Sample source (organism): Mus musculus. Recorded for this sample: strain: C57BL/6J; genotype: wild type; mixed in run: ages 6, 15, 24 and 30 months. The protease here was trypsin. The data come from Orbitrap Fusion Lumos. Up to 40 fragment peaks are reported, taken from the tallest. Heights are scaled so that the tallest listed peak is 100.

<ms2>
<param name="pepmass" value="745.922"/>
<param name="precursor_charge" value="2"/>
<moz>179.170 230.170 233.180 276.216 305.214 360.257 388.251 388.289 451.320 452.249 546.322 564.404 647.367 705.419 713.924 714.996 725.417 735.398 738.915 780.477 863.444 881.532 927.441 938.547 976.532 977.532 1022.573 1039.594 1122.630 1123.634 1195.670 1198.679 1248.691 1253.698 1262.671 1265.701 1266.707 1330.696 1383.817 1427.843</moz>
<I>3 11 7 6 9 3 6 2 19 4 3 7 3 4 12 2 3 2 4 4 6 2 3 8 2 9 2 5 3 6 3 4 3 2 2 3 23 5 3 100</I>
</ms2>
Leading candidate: (tmtpro)-M(ox)TGTSELK(tmtpro)
Assignment confidence: 99%
Matched intensity: 29% | Protein match: Microtubule-associated protein (Map4, A0A0G2JFH2) | Position in protein: 1041-1048 | Neutral mass: 1489.829 Da
Annotated peaks: intact tag at 305.214, y1 at 451.320, b1 at 452.249, b3-CH4SO at 546.322, y2 at 564.404, b4-CH4SO at 647.367, precursor-CH4SO++ at 713.924, y4 at 780.477, b6-CH4SO at 863.444, y5 at 881.532, b6 at 927.441, y6 at 938.547, b7-CH4SO at 976.532, y7-NH3 at 1022.573, y7 at 1039.594